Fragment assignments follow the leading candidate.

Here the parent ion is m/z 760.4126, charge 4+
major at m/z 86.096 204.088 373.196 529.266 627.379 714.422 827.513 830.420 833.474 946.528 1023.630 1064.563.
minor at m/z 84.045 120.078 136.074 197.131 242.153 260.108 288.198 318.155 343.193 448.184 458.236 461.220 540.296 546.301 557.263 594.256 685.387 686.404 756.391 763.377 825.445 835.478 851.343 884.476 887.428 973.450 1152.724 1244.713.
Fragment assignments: 288.20 [y2]; 627.38 [y5]; 714.42 [y6]; 827.51 [y7]; 1023.63 [y9]; 835.48 [y15²⁺]; 260.11 [b2]; 373.20 [b3]; 685.39 [b6]; 448.18 [internal-AFDN]; 84.05 [Imm-E-H2O]; 86.10 [Imm-L/I]; 120.08 [Imm-F]
Hits:
1. MQILQAVQTNELAFDNAKPVISPLELR, probability 0.90
Modifications: none; Chemical formula: C135H224N36O41S; Precursor error: -1.9 ppm; Explained intensity: 43%; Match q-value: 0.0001; Protein: Serine/threonine-protein kinase N2 (PKN2, Q16513); Neutral mass: 3037.621 Da; Residues whose order the peaks leave open: M1-Q2, L4-A6, V7-L12, A13-K18, P19-V20, P23-E25, L26-R27

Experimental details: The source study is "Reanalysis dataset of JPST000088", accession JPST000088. The sample was prepared from Homo sapiens. The proteins underwent trypsin digestion. Instrument used: TripleTOF 5600.